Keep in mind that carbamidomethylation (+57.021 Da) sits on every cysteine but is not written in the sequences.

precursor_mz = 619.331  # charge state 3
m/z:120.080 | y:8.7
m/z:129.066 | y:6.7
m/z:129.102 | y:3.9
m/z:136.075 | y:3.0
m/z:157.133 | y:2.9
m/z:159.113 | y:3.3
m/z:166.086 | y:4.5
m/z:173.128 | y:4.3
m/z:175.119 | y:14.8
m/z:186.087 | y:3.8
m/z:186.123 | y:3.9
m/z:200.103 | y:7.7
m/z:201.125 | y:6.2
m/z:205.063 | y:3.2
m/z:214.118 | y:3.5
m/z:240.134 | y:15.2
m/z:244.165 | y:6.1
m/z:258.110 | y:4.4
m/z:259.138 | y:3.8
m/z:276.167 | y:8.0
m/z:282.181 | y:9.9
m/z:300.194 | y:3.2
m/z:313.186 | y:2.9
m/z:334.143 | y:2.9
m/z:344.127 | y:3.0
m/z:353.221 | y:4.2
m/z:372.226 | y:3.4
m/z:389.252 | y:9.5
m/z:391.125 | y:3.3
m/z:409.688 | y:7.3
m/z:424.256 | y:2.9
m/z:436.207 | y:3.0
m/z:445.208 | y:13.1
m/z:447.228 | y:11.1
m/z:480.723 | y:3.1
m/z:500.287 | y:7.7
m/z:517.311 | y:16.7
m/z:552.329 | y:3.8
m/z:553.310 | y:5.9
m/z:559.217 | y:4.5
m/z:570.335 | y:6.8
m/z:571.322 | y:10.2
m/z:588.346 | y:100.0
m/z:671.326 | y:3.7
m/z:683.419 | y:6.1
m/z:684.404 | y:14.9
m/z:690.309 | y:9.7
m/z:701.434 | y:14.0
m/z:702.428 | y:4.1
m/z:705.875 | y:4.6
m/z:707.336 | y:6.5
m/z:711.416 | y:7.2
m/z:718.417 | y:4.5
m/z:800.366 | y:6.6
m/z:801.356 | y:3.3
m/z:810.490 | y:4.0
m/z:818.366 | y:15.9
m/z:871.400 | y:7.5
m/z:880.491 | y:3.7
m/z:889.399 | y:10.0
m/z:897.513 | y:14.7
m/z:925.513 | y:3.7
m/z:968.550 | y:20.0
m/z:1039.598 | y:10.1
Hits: unidentified
Neutral mass: 1854.971 Da

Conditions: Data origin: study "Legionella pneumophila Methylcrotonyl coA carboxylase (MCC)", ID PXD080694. The study's record names Legionella pneumophila subsp. pneumophila and Legionella pneumophila subsp. pneumophila str. Philadelphia 1. Endogenous methylcrotonyl-CoA carboxylase from Legionella pneumophila was purified by affinity chromatography and resolved by SDS-PAGE. Excised gel bands were analysed by mass spectrometry to confirm the protein components identified in the cryo-EM structure. Experimental condition: strain: Philadelphia 1 (ATCC 33152); extract: StrepXT affinity purification, SDS-PAGE gel band. Proteins were cut into peptides with trypsin. The instrument was Orbitrap Exploris 240.